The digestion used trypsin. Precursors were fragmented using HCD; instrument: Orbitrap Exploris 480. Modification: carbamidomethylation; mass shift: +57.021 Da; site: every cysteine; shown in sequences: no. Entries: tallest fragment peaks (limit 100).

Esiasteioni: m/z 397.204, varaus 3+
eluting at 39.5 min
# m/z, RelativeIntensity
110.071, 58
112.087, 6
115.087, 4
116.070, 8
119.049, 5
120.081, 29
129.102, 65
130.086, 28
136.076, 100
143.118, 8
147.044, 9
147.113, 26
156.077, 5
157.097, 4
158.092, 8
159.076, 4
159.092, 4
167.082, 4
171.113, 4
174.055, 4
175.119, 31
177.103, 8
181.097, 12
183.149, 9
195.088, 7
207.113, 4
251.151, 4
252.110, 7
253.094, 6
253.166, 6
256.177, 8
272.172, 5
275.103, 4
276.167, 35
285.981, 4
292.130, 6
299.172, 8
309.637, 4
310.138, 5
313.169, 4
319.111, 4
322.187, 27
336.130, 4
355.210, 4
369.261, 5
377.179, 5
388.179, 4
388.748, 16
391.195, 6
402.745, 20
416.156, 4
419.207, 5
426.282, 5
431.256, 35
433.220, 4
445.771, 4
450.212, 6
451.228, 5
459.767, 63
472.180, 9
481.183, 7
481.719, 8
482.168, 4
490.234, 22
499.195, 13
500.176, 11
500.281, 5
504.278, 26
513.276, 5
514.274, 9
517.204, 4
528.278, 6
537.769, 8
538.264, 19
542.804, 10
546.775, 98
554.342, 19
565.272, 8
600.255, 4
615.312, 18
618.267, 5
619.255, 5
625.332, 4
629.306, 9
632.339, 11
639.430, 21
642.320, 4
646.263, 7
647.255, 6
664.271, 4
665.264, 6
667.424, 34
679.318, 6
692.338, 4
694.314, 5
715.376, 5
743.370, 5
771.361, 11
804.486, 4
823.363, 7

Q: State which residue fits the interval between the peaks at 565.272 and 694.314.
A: Spacing 129.042 -> glutamate (E), residue mass 129.043.

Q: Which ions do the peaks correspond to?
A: 112.087: imm. R-NH3, 120.081: imm. F, 158.092: y1-NH3, 175.119: y1, 183.149: a2, 313.169: b5^2, 322.187: y2, 391.195: prec-H2O^3, 433.220: y3-H2O, 451.228: y3, 481.719: y7-NH3^2, 490.234: y7^2, 528.278: int. LREE, 537.769: y8-H2O^2, 538.264: y8-NH3^2, 546.775: y8^2, 565.272: y4, 625.332: b5, 694.314: y5, 823.363: y6

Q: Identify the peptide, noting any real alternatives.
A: PLREENEFR (99%)

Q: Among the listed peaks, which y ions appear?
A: y1, y2, y3, y4, y5, y6, y7 and y8.